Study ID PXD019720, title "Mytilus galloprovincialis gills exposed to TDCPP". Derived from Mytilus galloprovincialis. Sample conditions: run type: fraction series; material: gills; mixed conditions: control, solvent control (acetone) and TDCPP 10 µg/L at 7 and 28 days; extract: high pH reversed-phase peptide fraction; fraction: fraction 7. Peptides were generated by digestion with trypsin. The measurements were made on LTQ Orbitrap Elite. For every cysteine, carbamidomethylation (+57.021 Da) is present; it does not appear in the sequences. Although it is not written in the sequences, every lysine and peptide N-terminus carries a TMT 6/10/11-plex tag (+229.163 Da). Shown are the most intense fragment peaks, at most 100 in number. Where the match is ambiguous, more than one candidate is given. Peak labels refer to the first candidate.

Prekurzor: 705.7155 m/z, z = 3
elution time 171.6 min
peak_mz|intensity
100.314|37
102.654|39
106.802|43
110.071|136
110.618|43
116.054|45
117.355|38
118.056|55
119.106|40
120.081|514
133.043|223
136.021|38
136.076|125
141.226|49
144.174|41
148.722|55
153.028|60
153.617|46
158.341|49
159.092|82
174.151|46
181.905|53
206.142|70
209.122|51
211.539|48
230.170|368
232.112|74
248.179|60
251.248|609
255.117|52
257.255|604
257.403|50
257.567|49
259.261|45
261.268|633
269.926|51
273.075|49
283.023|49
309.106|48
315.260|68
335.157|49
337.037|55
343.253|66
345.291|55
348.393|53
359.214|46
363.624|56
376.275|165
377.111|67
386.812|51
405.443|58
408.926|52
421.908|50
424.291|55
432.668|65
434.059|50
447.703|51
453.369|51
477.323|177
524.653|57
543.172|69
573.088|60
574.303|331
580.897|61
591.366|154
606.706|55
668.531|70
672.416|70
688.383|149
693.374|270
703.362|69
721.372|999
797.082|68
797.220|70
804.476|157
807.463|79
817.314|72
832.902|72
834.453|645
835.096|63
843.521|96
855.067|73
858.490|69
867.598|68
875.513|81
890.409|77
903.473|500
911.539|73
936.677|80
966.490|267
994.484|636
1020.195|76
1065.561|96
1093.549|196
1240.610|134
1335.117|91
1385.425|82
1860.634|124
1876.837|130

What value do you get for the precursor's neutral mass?
Mass (neutral) 2114.125 Da, computed as (m/z − 1.00728) × 3.

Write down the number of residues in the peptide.
15 residues long.

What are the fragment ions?
376.275 y1, 477.323 y2, 591.366 y3, 804.476 y5, 875.513 y6, 574.303 b4, 721.372 b5, 834.453 b6, 994.484 b7, 1093.549 b8, 1240.610 b9, 688.383 y4-NH3, 858.490 y6-NH3, 703.362 b5-H2O, 693.374 a5, 966.490 a7, 1065.561 a8, 120.081 immonium F, 133.043 immonium C(cam), 230.170 tag ion

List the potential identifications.
TGEGFLCVFAVNNTK, confident

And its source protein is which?
small monomeric GTPase (MGAL_10B027263, A0A8B6DDK2), residues 74 to 88 (other genes whose proteins hold it: 1).

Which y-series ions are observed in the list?
y1, y2, y3, y5 and y6.

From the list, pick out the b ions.
b4, b5, b6, b7, b8 and b9.

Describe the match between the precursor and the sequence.
The calculated m/z equals 705.7151; accordingly, the error equals +0.5 ppm.